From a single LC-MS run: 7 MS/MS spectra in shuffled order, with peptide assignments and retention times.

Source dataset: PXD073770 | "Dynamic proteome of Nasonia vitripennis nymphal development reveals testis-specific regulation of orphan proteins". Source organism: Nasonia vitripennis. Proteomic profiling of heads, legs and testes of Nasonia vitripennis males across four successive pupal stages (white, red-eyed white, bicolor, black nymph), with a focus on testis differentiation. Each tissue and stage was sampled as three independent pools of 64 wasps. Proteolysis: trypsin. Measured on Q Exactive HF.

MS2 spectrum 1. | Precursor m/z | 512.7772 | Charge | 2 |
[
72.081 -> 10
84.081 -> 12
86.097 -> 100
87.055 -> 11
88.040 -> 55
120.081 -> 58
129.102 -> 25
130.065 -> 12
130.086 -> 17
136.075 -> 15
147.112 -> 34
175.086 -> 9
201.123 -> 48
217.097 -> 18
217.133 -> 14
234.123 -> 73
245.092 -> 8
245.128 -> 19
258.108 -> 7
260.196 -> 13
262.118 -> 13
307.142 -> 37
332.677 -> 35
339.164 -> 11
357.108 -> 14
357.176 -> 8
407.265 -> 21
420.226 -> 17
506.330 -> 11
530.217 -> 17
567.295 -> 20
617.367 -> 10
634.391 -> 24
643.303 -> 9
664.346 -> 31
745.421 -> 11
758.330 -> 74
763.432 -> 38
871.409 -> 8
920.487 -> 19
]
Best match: NFEQVFLK
Match probability: 0.99
Other contenders: n/a
Labelled peaks: immonium V at 72.081 | immonium K-NH3 at 84.081 | immonium L/I at 86.097 | a1 at 87.055 | immonium F at 120.081 | y1-H2O at 129.102 | y1-NH3 at 130.086 | y1 at 147.112 | a2 at 234.123 | b2-NH3 at 245.092 | int(EQ) at 258.108 | y2 at 260.196 | b2 at 262.118 | int(EQV-H2O) at 339.164 | int(EQV) at 357.176 | y3 at 407.265 | y4 at 506.330 | y5-NH3 at 617.367 | y5 at 634.391 | y6-H2O at 745.421 | y6 at 763.432
Elution time: 63.3 minutes

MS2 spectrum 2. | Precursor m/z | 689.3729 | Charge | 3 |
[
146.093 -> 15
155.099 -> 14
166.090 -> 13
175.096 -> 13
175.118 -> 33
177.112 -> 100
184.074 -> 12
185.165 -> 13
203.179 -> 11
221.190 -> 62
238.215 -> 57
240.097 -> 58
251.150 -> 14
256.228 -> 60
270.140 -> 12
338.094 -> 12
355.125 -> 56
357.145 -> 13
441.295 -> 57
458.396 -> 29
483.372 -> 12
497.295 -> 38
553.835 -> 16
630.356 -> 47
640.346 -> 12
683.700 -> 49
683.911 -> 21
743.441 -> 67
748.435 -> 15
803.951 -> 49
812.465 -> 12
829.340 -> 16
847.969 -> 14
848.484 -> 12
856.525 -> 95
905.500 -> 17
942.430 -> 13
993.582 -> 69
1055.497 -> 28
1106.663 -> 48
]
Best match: QQDAQEFILHLINILDR
Match probability: 0.99
Other contenders: n/a
Labelled peaks: y1 at 175.118 | b2-NH3 at 240.097 | int(LH) at 251.150 | b3-NH3 at 355.125 | y8++ at 497.295 | y9++ at 553.835 | y5 at 630.356 | precursor-NH3+++ at 683.700 | y11++ at 683.911 | y6 at 743.441 | y12++ at 748.435 | y13-NH3++ at 803.951 | y13++ at 812.465 | b7-H2O at 829.340 | y14++ at 847.969 | y7 at 856.525 | y15++ at 905.500 | b8-H2O at 942.430 | y8 at 993.582 | y9 at 1106.663
Elution time: 90.9 minutes

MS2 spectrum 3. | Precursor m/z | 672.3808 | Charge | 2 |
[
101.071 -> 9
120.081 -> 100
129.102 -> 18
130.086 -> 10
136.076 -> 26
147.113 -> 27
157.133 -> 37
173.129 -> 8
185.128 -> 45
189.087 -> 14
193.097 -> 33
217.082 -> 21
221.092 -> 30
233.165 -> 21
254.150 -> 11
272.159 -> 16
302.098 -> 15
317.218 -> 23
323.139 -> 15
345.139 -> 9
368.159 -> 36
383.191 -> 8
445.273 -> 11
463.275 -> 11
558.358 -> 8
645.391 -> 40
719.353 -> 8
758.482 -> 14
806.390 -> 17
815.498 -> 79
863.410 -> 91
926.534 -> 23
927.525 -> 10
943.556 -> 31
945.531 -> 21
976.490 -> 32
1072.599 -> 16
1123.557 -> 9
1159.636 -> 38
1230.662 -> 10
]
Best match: LASEQGLSLQGLK
Match probability: 0.99
Other contenders: n/a
Labelled peaks: immonium Q at 101.071 | y1-H2O at 129.102 | y1-NH3 at 130.086 | y1 at 147.113 | a2 at 157.133 | b2 at 185.128 | int(SE-CO) at 189.087 | int(SE) at 217.082 | b3-H2O at 254.150 | b3 at 272.159 | y3 at 317.218 | int(SEQ) at 345.139 | b4-H2O at 383.191 | y4 at 445.273 | y9-H2O++ at 463.275 | y5 at 558.358 | y6 at 645.391 | y7 at 758.482 | y8 at 815.498 | y9-NH3 at 926.534 | y9 at 943.556 | y10 at 1072.599 | y11 at 1159.636 | y12 at 1230.662
Further peaks fit a co-eluting peptide: GYFLGSSQDELK/2 at m/z 672.33, with b2 at 221.092 | b3 at 368.159 | y6 at 719.353 | y7 at 806.390 | y8 at 863.410 | y9 at 976.490 | y10 at 1123.557
Elution time: 55.6 minutes

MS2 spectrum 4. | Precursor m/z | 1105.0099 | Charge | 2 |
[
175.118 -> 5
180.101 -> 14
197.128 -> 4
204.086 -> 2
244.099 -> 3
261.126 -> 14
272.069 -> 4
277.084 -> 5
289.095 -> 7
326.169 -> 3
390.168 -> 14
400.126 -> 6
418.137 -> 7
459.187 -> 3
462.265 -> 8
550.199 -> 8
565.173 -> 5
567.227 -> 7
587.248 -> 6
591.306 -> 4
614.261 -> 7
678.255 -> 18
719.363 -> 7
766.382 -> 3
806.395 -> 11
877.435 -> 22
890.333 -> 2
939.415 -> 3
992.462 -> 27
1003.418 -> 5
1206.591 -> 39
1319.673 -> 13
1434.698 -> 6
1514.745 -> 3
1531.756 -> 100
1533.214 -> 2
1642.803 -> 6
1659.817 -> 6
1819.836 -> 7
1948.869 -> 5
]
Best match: LM[Oxidation]EC[Carbamidomethyl]QPDITIDASGAESSIR
Match probability: 0.99
Other contenders: n/a
Labelled peaks: y1 at 175.118 | b2-CH4SO at 197.128 | b2 at 261.126 | int(M[Oxidation]E) at 277.084 | int(C[Carbamidomethyl]Q) at 289.095 | b3-CH4SO at 326.169 | b3 at 390.168 | int(EC[Carbamidomethyl]Q-H2O) at 400.126 | int(EC[Carbamidomethyl]Q) at 418.137 | y4 at 462.265 | b4 at 550.199 | int(M[Oxidation]EC[Carbamidomethyl]Q) at 565.173 | y5 at 591.306 | b5-CH4SO at 614.261 | b5 at 678.255 | y7 at 719.363 | y15++ at 766.382 | y8 at 806.395 | y9 at 877.435 | b7 at 890.333 | b8-CH4SO at 939.415 | y10 at 992.462 | b8 at 1003.418 | y12 at 1206.591 | y13 at 1319.673 | y14 at 1434.698 | y15-NH3 at 1514.745 | y15 at 1531.756 | y16-NH3 at 1642.803 | y16 at 1659.817 | y17 at 1819.836 | y18 at 1948.869
Elution time: 61.3 minutes

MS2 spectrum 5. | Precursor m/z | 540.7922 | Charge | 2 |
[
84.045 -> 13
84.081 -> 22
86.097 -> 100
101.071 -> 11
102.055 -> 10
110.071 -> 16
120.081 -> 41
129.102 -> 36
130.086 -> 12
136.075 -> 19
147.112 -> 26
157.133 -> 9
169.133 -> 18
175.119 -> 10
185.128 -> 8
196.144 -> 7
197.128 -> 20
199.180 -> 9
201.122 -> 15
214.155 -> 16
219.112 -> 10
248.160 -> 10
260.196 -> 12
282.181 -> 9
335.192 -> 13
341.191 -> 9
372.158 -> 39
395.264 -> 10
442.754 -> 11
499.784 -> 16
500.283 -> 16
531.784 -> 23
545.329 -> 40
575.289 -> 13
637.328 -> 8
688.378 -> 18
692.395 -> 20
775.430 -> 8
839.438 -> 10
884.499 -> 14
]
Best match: QLM[Oxidation]FPLSTK
Match probability: 0.99
Other contenders: n/a
Labelled peaks: immonium Q-NH3 at 84.045 | immonium K-NH3 at 84.081 | immonium L/I at 86.097 | a1 at 101.071 | immonium F at 120.081 | y1-H2O at 129.102 | y1-NH3 at 130.086 | y1 at 147.112 | int(LS) at 201.122 | a2 at 214.155 | y2 at 248.160 | y3 at 335.192 | b3-NH3 at 372.158 | precursor-H2O++ at 531.784 | y5 at 545.329 | y6 at 692.395 | y7-CH4SO at 775.430 | y7 at 839.438
Further peaks fit a co-eluting peptide: M[Oxidation]SLYGAVPVLYAHGK/3 at m/z 541.28, with y3 at 341.191 | y5 at 575.289 | y6 at 688.378 | y8 at 884.499
Elution time: 58.2 minutes

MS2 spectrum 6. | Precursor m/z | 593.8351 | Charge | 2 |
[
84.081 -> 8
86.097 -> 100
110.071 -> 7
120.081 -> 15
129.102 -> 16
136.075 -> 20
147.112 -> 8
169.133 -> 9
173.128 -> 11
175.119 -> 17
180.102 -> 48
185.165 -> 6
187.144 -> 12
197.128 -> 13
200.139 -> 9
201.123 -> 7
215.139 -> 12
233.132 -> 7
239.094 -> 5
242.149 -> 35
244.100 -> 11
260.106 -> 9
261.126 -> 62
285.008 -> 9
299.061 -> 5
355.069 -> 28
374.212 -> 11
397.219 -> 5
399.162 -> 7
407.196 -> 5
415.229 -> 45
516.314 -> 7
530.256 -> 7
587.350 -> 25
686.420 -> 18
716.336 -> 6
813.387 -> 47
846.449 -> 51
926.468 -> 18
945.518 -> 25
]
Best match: AGIVC[Carbamidomethyl]VALLDR
Match probability: 0.99
Other contenders: n/a
Labelled peaks: immonium L/I at 86.097 | y1 at 175.119 | b3 at 242.149 | y4 at 516.314 | y5 at 587.350 | y6 at 686.420 | y7 at 846.449 | y8 at 945.518
Further peaks fit a co-eluting peptide: IM[Oxidation]LPWDPNGK/2 at m/z 593.80, with y1 at 147.112 | b2 at 261.126 | b3 at 374.212 | y4 at 415.229 | y5 at 530.256 | y6 at 716.336 | y7 at 813.387 | y8 at 926.468
Elution time: 70.0 minutes

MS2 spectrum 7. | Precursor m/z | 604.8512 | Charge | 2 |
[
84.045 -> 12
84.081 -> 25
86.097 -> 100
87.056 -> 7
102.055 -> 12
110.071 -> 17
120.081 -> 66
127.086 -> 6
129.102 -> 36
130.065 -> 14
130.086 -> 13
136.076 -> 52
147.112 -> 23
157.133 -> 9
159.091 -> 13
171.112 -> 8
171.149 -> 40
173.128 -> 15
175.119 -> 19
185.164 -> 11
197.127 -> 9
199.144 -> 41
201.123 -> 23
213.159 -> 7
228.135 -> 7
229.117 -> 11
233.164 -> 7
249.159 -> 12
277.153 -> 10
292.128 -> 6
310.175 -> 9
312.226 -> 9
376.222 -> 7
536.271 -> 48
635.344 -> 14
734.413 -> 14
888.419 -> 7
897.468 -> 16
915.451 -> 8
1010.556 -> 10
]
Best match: VVLYVVPEYK
Match probability: 0.99
Other contenders: n/a
Labelled peaks: immonium E-H2O at 84.045 | immonium K-NH3 at 84.081 | immonium L/I at 86.097 | immonium E at 102.055 | y1-H2O at 129.102 | y1-NH3 at 130.086 | immonium Y at 136.076 | y1 at 147.112 | a2 at 171.149 | int(VL-CO) at 185.164 | int(VP) at 197.127 | b2 at 199.144 | int(VL) at 213.159 | int(LY-CO) at 249.159 | int(LY) at 277.153 | y2 at 310.175 | b3 at 312.226 | int(VLY) at 376.222 | y4 at 536.271 | y5 at 635.344 | y6 at 734.413 | y7 at 897.468 | y8 at 1010.556
Elution time: 65.7 minutes